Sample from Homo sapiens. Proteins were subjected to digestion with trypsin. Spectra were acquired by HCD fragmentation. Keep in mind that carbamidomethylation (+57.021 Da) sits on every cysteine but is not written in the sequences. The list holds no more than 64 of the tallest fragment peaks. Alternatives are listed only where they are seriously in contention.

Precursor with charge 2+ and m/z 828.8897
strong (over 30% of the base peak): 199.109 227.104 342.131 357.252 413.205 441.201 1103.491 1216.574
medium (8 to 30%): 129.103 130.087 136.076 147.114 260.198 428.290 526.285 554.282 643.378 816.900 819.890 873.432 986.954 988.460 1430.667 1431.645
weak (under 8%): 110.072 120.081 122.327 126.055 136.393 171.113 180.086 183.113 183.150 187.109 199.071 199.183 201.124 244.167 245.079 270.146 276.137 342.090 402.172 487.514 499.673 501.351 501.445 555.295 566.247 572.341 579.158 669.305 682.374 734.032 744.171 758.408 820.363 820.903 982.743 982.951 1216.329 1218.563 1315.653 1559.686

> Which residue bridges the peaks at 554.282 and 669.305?
Gap: 115.023 | Match: aspartate (D) | Residue mass: 115.027

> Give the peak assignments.
y1 at 147.114, y2 at 260.198, y3 at 357.252, y4 at 428.290, y6 at 572.341, y7 at 643.378, y8 at 758.408, y9 at 873.432, y10 at 988.460, y11 at 1103.491, y12 at 1216.574, y13 at 1315.653, y14 at 1430.667, b2 at 227.104, b3 at 342.131, b4 at 441.201, b5 at 554.282, b6 at 669.305, y1-H2O at 129.103, y1-NH3 at 130.087, a2 at 199.109, a4 at 413.205, parent-H2O^2 at 819.890, parent-NH3^2 at 820.363, internal ED at 245.079

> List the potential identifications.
{"PEDVLDDDDAGSAPLK": "99%"}

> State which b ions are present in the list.
b2, b3, b4, b5 and b6.

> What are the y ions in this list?
y1, y2, y3, y4, y6, y7, y8, y9, y10, y11, y12, y13 and y14.